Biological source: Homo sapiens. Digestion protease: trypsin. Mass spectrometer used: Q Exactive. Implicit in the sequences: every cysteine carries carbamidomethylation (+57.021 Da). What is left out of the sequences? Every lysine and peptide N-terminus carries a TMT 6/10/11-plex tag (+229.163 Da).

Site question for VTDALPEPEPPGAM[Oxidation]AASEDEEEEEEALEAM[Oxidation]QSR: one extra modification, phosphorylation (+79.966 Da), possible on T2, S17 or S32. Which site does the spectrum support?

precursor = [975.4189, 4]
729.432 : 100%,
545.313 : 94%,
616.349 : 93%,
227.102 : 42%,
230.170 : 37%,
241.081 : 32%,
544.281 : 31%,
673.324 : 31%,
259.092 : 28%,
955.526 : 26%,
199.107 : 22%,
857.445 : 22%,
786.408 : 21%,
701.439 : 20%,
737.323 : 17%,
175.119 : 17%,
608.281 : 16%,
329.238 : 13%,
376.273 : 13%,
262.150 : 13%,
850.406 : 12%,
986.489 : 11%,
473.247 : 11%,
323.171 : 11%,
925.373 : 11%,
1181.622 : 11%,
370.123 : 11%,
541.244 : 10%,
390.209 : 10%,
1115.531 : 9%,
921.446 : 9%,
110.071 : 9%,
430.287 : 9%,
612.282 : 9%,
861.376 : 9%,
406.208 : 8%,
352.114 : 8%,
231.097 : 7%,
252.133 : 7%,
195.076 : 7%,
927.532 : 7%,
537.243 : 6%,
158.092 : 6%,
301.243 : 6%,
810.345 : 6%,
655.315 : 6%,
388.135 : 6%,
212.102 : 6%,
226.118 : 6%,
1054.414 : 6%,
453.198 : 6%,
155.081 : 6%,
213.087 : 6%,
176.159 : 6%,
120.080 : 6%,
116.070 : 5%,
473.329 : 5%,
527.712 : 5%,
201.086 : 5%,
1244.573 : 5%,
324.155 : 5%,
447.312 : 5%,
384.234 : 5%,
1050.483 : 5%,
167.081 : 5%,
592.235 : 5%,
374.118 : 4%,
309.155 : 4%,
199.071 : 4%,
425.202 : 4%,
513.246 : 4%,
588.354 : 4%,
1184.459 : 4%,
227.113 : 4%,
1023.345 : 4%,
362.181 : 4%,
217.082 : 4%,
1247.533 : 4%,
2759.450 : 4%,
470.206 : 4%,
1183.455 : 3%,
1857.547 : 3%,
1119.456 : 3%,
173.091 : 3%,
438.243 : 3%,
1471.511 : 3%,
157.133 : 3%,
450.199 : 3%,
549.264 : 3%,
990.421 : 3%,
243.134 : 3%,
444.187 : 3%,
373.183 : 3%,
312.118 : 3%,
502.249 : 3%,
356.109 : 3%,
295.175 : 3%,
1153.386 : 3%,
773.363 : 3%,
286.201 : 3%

Site: S17. Peptide: VTDALPEPEPPGAM[Oxidation]AAS[Phospho]EDEEEEEEALEAM[Oxidation]QSR. Ion(s) b3 at 545.313, b4 at 616.349 and b5 at 729.432: match for S17, no match for T2. Localization to S17 is in line with y2 at 262.150, y5 at 608.281 and y6 at 737.323; localization to S32 is not.

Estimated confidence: almost certain, 98%
Interpreted peaks: int(PG) 155.08, y1-NH3 158.09, int(EA-CO) 173.09, y1 175.12, int(TD-H2O) 199.07, int(PE-CO) 199.11, int(EA) 201.09, int(TD) 217.08, int(PGA) 226.12, int(PE) 227.10, cleaved tag 230.17, int(EE-CO) 231.10, int(EE-H2O) 241.08, int(LE) 243.13, int(PPG) 252.13, int(EE) 259.09, y2 262.15, a1 301.24, int(PPGA) 323.17, int(PEP) 324.16, b1 329.24, int(EDE-H2O) 356.11, int(EEE-H2O) 370.12, y3-NH3 373.18, int(EDE) 374.12, int(EEE) 388.14, y3 390.21, b2 430.29, int(PGAM[Oxidation]A) 444.19, int(PEPE) 453.20, int(PPGAM[Oxidation]) 470.21, y4-CH4SO 473.25, y4 537.24, int(PPGAM[Oxidation]A) 541.24, y5-CH4SO 544.28, b3 545.31, int(PEPPGA) 549.26, a4 588.35, y5 608.28, b4 616.35, y6-CH4SO 673.32, a5 701.44, b5 729.43, y6 737.32, y7-CH4SO 786.41, y7 850.41, y8-CH4SO 857.45, y8 921.45, a7 927.53, b7 955.53, y9-CH4SO 986.49, y9 1050.48, y10-CH4SO 1115.53, b9 1181.62, y11-CH4SO 1244.57